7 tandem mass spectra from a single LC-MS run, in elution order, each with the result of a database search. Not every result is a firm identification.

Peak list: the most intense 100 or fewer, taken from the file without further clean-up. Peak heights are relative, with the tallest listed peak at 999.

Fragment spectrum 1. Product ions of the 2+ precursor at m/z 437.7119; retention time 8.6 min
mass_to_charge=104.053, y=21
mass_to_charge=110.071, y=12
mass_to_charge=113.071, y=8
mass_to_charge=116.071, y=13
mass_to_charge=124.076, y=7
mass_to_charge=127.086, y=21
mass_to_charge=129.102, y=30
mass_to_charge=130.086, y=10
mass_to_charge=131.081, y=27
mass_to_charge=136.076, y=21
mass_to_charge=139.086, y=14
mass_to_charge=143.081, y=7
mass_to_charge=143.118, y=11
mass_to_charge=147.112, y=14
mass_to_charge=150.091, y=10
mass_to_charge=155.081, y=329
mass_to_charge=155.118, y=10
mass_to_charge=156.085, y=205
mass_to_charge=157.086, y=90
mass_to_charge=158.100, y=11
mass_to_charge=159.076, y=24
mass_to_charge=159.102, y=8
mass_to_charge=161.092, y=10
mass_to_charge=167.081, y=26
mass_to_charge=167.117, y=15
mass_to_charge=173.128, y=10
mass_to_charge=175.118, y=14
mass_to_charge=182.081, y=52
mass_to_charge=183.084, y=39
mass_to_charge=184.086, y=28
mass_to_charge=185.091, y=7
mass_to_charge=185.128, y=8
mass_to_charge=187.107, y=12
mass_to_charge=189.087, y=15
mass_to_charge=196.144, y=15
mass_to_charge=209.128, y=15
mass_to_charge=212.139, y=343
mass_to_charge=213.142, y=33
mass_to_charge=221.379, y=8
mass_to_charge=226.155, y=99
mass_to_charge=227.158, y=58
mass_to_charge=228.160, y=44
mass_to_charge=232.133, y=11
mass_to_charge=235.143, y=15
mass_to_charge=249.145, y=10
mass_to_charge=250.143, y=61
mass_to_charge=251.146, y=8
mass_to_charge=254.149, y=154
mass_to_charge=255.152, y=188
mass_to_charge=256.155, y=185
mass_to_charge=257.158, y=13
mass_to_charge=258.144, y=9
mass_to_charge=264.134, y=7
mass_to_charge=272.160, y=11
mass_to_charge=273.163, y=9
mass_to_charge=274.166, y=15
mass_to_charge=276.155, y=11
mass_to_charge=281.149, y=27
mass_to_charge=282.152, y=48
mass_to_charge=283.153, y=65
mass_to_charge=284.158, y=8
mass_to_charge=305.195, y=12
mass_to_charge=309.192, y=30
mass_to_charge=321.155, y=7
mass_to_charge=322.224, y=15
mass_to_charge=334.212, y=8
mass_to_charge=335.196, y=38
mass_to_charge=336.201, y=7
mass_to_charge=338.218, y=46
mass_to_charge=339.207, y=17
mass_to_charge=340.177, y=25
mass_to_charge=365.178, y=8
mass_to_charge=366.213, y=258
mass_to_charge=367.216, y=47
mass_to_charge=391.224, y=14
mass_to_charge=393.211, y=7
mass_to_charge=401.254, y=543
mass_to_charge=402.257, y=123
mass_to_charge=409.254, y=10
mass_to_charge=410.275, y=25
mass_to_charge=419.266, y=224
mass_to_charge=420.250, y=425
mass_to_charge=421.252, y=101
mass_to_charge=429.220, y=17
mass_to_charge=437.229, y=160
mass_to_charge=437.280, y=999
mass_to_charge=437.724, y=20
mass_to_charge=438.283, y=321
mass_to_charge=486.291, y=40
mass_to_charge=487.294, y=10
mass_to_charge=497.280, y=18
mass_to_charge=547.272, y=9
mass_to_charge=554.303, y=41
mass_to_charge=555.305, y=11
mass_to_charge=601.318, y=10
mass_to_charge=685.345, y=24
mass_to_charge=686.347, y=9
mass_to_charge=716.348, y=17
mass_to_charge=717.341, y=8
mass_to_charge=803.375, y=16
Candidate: ASDDPLEK, 90%
Mods: none | Theoretical neutral mass: 873.4080 Da | Precursor mass error: +1.5 ppm | Observed mass: 873.409 Da | Peptide ends: one end was not made by the enzyme
Assigned peaks: 129.102 -> y1-H2O | 130.086 -> y1-NH3 | 131.081 -> a2 | 147.112 -> y1 | 159.076 -> b2 | 258.144 -> y2-H2O | 276.155 -> y2 | 486.291 -> y4 | 487.294 -> y4 M+1 | 601.318 -> y5 | 716.348 -> y6 | 803.375 -> y7

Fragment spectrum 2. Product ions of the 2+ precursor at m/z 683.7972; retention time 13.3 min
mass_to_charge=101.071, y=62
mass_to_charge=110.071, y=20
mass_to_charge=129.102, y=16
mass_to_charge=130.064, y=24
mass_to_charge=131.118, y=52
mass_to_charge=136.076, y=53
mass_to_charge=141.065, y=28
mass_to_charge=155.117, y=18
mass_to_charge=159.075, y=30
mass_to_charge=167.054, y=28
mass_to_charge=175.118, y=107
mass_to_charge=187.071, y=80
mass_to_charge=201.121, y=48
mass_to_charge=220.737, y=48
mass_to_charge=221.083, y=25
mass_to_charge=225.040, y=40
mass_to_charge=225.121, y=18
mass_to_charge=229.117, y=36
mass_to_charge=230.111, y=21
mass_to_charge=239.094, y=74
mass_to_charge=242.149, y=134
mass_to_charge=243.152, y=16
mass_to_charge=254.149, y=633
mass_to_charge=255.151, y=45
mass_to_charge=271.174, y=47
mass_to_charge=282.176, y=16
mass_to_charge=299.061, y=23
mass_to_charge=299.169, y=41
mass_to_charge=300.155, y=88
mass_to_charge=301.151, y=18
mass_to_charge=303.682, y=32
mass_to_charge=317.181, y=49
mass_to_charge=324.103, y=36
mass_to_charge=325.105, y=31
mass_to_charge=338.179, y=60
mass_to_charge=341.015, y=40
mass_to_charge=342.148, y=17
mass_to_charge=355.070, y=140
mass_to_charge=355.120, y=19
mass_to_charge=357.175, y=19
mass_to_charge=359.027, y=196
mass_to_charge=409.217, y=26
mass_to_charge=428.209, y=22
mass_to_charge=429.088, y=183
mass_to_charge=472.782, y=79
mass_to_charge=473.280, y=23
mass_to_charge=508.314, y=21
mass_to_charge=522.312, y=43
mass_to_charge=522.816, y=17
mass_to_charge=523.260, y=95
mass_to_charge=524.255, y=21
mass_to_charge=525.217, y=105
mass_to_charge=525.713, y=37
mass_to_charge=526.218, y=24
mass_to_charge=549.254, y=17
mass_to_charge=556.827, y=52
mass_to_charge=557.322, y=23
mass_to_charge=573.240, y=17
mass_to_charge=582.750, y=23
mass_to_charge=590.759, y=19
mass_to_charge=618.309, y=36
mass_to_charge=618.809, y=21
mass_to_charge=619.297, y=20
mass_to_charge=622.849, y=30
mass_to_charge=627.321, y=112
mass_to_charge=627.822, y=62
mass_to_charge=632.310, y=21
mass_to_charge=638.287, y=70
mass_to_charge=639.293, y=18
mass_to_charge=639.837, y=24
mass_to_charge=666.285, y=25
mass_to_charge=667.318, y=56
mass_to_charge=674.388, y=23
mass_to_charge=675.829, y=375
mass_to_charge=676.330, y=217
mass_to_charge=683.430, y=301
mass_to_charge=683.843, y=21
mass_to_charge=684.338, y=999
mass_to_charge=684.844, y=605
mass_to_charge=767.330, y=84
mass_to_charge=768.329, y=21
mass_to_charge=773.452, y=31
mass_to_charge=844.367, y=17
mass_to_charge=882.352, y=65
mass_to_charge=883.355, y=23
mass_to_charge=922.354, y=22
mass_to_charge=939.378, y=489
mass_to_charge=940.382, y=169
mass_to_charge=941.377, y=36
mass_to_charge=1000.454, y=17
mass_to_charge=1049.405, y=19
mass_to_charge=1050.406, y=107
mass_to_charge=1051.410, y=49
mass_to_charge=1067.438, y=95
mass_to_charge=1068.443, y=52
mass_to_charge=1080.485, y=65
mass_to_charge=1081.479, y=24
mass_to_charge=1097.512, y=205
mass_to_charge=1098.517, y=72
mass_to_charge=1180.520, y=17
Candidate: ADLQGDEDNAYR, 99%
Mods: none | Theoretical neutral mass: 1365.5797 Da | Precursor mass error: +0.1 ppm | Observed mass: 1365.580 Da | Peptide ends: one end was not made by the enzyme
Assigned peaks: 101.071 -> imm Q | 136.076 -> imm Y | 159.075 -> a2 | 175.118 -> y1 | 187.071 -> b2 | 299.169 -> internal LQG | 300.155 -> b3 | 338.179 -> y2 | 357.175 -> internal DLQ | 409.217 -> y3 | 428.209 -> b4 | 523.260 -> y4 | 525.217 -> y9-H2O++ | 590.759 -> y10++ | 638.287 -> y5 | 639.293 -> y5 M+1 | 767.330 -> y6 | 768.329 -> y6 M+1 | 882.352 -> y7 | 883.355 -> y7 M+1 | 922.354 -> y8-NH3 | 939.378 -> y8 | 940.382 -> y8 M+1 | 941.377 -> y8 M+2 | 1050.406 -> y9-NH3 | 1051.410 -> y9-NH3 M+1 | 1067.438 -> y9 | 1068.443 -> y9 M+1 | 1180.520 -> y10

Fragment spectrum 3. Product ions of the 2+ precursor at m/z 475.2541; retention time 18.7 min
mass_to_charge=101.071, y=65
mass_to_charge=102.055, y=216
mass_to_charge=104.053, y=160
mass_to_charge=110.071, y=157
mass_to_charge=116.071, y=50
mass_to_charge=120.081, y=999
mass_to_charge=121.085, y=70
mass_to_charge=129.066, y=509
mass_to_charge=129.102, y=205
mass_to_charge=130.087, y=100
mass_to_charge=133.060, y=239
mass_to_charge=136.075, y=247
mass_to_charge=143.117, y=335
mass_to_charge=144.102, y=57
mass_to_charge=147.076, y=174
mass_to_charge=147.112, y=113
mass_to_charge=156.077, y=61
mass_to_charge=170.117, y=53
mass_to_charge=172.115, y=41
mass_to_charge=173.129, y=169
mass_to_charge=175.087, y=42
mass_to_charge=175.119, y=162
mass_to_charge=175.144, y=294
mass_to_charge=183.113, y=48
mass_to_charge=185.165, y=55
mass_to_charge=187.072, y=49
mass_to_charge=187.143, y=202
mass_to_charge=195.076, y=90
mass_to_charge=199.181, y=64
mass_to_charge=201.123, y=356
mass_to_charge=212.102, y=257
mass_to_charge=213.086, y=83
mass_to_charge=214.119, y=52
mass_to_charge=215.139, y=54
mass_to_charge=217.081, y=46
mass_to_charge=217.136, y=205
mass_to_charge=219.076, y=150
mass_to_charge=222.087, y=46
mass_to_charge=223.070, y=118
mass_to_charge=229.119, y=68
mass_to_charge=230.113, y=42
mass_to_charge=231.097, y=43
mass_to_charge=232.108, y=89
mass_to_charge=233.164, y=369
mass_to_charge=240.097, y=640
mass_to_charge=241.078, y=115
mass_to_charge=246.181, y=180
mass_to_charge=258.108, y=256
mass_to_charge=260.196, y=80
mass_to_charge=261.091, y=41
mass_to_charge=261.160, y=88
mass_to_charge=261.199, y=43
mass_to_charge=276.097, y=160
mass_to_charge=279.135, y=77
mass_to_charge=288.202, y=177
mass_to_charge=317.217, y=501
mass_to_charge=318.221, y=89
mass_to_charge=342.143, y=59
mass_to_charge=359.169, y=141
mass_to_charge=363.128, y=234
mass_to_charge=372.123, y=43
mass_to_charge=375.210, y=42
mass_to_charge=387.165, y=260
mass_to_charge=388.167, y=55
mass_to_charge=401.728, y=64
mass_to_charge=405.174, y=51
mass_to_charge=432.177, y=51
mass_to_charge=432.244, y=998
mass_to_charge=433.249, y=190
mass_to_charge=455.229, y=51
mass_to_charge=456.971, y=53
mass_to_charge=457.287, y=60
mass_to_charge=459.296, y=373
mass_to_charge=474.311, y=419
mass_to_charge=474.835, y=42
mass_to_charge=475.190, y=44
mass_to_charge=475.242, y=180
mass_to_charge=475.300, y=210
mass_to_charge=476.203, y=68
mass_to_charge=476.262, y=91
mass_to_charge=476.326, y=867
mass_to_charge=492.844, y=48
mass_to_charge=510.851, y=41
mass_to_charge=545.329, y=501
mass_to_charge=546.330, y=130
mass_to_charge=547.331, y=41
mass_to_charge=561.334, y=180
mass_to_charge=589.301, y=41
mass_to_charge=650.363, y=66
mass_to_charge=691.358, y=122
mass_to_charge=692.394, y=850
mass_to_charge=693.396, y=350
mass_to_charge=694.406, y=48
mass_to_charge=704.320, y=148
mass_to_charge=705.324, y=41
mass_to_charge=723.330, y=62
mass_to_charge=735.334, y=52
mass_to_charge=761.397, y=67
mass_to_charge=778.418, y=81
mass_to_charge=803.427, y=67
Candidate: EQFVEAVK, 95%
Mods: none | Theoretical neutral mass: 948.4916 Da | Precursor mass error: +2.1 ppm | Observed mass: 948.494 Da | Peptide ends: one end was not made by the enzyme
Assigned peaks: 101.071 -> imm Q | 102.055 -> a1 | 120.081 -> imm F | 121.085 -> imm F M+1 | 129.102 -> y1-H2O | 130.087 -> y1-NH3 | 147.112 -> y1 | 230.113 -> a2 | 240.097 -> b2-H2O | 241.078 -> b2-NH3 | 246.181 -> y2 | 258.108 -> b2 | 317.217 -> y3 | 318.221 -> y3 M+1 | 387.165 -> b3-H2O | 388.167 -> b3-H2O M+1 | 401.728 -> y7-H2O++ | 405.174 -> b3 | 545.329 -> y5 | 546.330 -> y5 M+1 | 547.331 -> y5 M+2 | 692.394 -> y6 | 693.396 -> y6 M+1 | 694.406 -> y6 M+2 | 704.320 -> b6 | 705.324 -> b6 M+1 | 803.427 -> y7-NH3

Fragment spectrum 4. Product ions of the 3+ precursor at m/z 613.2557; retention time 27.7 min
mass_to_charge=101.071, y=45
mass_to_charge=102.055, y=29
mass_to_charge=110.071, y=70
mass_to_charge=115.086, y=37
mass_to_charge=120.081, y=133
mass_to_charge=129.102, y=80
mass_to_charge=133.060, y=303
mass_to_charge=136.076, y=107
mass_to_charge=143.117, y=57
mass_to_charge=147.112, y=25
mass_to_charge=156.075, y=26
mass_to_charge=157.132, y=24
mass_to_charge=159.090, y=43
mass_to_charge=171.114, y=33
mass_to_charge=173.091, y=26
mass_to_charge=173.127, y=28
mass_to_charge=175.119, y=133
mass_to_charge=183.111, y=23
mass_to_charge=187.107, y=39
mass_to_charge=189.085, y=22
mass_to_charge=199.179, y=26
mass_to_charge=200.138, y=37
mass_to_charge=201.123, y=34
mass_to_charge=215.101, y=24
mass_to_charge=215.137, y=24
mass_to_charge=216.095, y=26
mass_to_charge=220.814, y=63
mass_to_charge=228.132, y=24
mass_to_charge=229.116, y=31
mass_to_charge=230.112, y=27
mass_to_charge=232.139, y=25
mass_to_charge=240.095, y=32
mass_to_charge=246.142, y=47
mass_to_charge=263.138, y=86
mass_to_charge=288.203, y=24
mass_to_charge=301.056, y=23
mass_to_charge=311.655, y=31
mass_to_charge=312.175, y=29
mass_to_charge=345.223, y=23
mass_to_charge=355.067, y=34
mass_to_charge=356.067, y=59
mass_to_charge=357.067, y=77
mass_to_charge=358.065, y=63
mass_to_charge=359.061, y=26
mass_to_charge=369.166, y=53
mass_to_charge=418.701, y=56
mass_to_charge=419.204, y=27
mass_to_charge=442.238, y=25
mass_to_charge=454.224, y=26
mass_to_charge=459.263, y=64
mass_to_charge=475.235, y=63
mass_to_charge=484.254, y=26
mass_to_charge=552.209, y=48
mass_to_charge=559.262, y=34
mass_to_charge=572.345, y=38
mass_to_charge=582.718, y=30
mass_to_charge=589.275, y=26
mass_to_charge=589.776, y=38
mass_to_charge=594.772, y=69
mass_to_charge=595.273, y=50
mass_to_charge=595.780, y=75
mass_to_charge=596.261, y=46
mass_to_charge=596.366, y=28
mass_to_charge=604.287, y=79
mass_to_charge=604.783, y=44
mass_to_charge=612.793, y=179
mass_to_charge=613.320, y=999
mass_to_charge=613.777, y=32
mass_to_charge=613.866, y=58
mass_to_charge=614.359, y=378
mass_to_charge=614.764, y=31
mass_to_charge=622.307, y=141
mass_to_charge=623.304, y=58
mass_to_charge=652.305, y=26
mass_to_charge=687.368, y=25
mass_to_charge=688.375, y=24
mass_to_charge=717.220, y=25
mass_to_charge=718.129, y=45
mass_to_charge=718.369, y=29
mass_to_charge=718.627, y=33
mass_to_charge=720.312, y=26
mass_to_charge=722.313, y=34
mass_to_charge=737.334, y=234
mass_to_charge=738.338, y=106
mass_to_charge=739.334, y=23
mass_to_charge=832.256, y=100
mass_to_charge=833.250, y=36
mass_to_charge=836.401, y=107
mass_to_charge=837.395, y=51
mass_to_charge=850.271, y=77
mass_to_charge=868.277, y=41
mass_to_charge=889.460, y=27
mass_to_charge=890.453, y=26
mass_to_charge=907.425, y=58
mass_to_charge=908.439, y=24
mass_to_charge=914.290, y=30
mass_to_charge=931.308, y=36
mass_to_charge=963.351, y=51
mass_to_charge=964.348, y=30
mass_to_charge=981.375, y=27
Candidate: C(+47.98)ENHNADVAVDFYHR, 80%
Observed mass: 1836.745 Da
Assigned peaks: 102.055 -> imm E | 110.071 -> imm H | 120.081 -> imm F | 136.076 -> imm Y | 175.119 -> y1 | 311.655 -> y4++ | 312.175 -> y2 | 369.166 -> y5++ | 418.701 -> y6++ | 419.204 -> y6++ M+1 | 454.224 -> y7++ | 475.235 -> y3 | 622.307 -> y4 | 717.220 -> b6 | 720.312 -> y5-NH3 | 737.334 -> y5 | 738.338 -> y5 M+1 | 832.256 -> b7 | 836.401 -> y6 | 907.425 -> y7 | 914.290 -> b8-NH3 | 931.308 -> b8

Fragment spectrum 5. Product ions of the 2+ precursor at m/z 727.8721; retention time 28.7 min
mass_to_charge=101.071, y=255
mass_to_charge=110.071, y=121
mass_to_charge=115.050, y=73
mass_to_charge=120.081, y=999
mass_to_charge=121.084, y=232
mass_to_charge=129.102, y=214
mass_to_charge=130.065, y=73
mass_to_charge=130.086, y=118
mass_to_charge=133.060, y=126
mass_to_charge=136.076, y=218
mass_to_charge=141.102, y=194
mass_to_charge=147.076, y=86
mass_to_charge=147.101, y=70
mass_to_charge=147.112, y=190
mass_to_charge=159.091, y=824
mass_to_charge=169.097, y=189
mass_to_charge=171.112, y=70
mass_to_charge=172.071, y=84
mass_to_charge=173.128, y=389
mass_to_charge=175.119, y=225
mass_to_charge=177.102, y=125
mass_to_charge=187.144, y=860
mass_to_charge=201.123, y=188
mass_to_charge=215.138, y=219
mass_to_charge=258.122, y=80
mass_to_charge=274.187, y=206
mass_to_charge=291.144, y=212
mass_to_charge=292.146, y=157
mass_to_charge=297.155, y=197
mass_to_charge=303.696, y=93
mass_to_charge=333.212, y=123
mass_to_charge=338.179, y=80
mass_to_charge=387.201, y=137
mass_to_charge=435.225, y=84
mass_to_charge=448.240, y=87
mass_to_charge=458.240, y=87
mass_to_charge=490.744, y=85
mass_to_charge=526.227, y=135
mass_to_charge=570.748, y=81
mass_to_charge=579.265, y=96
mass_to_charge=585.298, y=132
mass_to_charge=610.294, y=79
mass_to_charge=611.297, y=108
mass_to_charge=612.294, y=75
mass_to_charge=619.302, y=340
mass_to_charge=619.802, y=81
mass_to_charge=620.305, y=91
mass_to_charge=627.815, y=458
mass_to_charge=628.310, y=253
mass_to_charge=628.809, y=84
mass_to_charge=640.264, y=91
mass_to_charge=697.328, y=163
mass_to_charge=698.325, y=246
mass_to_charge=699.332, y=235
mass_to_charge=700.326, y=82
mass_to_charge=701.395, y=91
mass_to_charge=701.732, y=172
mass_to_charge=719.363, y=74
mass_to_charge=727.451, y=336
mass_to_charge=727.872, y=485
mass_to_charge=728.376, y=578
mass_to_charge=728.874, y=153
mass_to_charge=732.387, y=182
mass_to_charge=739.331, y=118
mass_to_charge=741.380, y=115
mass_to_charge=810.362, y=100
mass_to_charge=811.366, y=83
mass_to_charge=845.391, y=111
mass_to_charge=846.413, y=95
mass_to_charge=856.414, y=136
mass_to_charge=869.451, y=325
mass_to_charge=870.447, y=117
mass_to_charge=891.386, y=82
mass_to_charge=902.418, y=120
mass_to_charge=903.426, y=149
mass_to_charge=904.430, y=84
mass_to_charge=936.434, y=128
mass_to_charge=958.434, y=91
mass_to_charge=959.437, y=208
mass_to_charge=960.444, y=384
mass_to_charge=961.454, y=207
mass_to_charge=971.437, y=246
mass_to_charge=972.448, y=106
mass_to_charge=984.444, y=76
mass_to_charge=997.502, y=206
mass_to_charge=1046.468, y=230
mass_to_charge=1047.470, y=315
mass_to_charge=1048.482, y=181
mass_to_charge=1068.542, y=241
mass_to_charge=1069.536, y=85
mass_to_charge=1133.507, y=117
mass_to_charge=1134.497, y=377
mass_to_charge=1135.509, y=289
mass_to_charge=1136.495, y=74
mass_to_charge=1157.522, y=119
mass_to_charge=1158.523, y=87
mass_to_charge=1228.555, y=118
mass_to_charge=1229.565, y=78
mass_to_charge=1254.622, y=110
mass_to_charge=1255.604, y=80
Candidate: TVWAQHLSEEVR, 99%
Mods: none | Theoretical neutral mass: 1453.7314 Da | Precursor mass error: -1.2 ppm | Observed mass: 1453.730 Da | Peptide ends: one end was not made by the enzyme
Assigned peaks: 101.071 -> imm Q | 110.071 -> imm H | 159.091 -> imm W | 173.128 -> a2 | 175.119 -> y1 | 201.123 -> b2 | 274.187 -> y2 | 338.179 -> internal HLS | 387.201 -> b3 | 435.225 -> y7++ | 458.240 -> b4 | 490.744 -> y8-NH3++ | 619.302 -> y5 | 620.305 -> y5 M+1 | 627.815 -> y10++ | 719.363 -> precursor-NH3++ | 727.872 -> precursor++ | 728.376 -> precursor++ M+1 | 728.874 -> precursor++ M+2 | 732.387 -> y6 | 869.451 -> y7 | 870.447 -> y7 M+1 | 997.502 -> y8 | 1068.542 -> y9 | 1069.536 -> y9 M+1 | 1254.622 -> y10

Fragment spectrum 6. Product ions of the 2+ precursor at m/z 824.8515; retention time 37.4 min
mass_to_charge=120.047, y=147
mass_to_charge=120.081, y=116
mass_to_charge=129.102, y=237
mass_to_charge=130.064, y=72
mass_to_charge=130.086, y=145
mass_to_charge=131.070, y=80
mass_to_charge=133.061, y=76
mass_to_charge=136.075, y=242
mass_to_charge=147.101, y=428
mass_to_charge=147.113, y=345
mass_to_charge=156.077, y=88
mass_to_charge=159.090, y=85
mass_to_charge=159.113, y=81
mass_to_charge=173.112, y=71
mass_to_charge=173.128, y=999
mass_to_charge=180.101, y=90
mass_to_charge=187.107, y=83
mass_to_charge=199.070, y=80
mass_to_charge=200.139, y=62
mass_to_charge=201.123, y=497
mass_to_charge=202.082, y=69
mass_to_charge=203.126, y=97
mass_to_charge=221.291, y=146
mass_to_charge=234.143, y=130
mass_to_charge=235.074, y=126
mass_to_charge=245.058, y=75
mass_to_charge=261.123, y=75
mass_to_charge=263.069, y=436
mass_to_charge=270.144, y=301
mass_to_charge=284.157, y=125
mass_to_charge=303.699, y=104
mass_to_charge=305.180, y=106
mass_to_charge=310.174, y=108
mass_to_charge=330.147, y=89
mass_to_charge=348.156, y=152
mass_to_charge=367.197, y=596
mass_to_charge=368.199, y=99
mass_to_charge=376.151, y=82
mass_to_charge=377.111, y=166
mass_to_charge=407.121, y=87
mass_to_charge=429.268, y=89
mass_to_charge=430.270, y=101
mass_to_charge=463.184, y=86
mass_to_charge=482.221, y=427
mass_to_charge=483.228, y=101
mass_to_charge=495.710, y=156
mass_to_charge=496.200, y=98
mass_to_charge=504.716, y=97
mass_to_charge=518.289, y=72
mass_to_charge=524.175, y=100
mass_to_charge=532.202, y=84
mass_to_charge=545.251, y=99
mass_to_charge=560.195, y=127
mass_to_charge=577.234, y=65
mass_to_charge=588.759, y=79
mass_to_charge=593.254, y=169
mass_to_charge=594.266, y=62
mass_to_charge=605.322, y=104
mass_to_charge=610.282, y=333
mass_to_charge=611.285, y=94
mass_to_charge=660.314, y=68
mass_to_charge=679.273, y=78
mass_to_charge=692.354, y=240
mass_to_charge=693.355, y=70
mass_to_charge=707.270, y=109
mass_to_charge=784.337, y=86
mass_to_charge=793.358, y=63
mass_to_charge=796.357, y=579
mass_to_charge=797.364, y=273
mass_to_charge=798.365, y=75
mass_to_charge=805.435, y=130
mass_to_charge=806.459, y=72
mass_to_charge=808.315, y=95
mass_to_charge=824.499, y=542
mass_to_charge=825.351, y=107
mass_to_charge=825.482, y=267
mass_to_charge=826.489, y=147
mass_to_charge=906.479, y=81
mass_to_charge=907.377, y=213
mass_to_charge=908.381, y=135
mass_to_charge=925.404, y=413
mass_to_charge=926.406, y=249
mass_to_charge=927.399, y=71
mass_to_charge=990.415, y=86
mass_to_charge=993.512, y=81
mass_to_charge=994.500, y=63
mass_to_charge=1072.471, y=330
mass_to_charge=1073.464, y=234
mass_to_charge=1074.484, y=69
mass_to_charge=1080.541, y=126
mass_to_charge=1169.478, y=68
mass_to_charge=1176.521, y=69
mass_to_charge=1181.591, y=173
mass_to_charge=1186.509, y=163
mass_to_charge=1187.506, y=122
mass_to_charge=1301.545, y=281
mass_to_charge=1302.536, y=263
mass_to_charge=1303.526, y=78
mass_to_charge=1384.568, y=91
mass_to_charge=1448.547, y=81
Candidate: SLM(+15.99)DNFEWQDGYK, 99%
Mods: oxidation on M3 | Theoretical neutral mass: 1647.6875 Da | Precursor mass error: +0.6 ppm | Observed mass: 1647.688 Da | Peptide ends: one end was not made by the enzyme
Assigned peaks: 120.081 -> imm F | 129.102 -> y1-H2O | 130.086 -> y1-NH3 | 136.075 -> imm Y | 147.113 -> y1 | 159.090 -> imm W | 173.128 -> a2 | 201.123 -> b2 | 235.074 -> internal M(+15.99)D-CO | 263.069 -> internal M(+15.99)D | 284.157 -> b3-CH4SO | 310.174 -> y2 | 330.147 -> b3-H2O | 348.156 -> b3 | 367.197 -> y3 | 368.199 -> y3 M+1 | 376.151 -> internal LM(+15.99)D | 377.111 -> internal M(+15.99)DN | 463.184 -> b4 | 482.221 -> y4 | 483.228 -> y4 M+1 | 560.195 -> b5-NH3 | 577.234 -> b5 | 593.254 -> y5-NH3 | 610.282 -> y5 | 611.285 -> y5 M+1 | 707.270 -> b6-NH3 | 796.357 -> y6 | 797.364 -> y6 M+1 | 798.365 -> y6 M+2 | 907.377 -> y7-H2O | 908.381 -> y7-H2O M+1 | 925.404 -> y7 | 926.406 -> y7 M+1 | 1072.471 -> y8 | 1169.478 -> y9-NH3 | 1186.509 -> y9 | 1187.506 -> y9 M+1 | 1301.545 -> y10 | 1384.568 -> y11-CH4SO | 1448.547 -> y11

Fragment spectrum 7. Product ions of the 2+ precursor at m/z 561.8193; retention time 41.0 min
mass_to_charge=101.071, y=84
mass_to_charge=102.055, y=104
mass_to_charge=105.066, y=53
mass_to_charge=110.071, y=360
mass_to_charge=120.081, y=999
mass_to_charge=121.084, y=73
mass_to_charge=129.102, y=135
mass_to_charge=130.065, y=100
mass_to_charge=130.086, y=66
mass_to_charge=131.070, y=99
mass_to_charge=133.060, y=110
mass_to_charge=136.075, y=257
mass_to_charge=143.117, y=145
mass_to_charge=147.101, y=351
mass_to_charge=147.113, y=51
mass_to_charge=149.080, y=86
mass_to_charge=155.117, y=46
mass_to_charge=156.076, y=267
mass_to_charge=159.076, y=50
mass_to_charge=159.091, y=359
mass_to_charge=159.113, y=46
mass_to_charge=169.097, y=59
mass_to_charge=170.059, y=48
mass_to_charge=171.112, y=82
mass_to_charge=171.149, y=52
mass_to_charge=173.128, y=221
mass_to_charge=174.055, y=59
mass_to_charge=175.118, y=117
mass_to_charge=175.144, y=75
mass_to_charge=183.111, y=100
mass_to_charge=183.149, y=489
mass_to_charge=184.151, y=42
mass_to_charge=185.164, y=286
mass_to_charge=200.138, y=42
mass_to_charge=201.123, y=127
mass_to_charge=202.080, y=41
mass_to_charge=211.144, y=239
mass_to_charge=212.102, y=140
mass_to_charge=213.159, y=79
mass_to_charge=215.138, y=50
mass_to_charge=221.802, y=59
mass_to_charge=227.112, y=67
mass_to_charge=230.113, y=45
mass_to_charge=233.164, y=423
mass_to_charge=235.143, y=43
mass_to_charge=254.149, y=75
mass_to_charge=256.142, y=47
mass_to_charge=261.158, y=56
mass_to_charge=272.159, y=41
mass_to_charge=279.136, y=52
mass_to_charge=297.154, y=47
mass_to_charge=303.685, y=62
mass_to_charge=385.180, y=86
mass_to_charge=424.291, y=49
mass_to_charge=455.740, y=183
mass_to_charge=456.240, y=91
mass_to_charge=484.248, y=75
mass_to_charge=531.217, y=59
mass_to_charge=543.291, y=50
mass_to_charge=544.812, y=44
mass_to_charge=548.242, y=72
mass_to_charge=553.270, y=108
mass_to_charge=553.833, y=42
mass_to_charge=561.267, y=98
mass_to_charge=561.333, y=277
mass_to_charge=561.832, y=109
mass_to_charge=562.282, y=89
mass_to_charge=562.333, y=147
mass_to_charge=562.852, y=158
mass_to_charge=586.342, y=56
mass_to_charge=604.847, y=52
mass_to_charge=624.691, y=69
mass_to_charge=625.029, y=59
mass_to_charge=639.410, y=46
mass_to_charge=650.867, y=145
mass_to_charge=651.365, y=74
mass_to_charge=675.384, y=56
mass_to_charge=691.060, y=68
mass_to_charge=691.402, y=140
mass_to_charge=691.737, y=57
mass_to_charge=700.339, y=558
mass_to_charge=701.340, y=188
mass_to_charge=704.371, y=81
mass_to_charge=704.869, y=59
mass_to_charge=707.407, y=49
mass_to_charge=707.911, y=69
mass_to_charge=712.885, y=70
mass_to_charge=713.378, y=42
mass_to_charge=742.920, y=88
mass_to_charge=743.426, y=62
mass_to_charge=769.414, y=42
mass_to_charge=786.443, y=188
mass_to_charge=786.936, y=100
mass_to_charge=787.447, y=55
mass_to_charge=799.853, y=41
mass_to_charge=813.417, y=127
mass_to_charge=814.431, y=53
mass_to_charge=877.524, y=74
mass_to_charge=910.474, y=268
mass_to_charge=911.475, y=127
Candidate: IVPIFTNYR, 98%
Mods: none | Theoretical neutral mass: 1121.6233 Da | Precursor mass error: +0.6 ppm | Observed mass: 1121.624 Da | Peptide ends: one end was not made by the enzyme
Assigned peaks: 120.081 -> imm F | 121.084 -> imm F M+1 | 136.075 -> imm Y | 175.118 -> y1 | 185.164 -> a2 | 213.159 -> b2 | 455.740 -> y7++ | 456.240 -> y7++ M+1 | 553.270 -> y4 | 700.339 -> y5 | 701.340 -> y5 M+1 | 813.417 -> y6 | 910.474 -> y7 | 911.475 -> y7 M+1

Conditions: Sample: Arabidopsis thaliana. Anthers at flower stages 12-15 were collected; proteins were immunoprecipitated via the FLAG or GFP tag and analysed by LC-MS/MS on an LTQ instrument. Conditions of this sample: material: anthers; time: flower stage 12-15; genotype: wild type; extract: anti-GFP immunoprecipitation. The protein sample was treated with trypsin for digestion. Acquired on LTQ with HCD.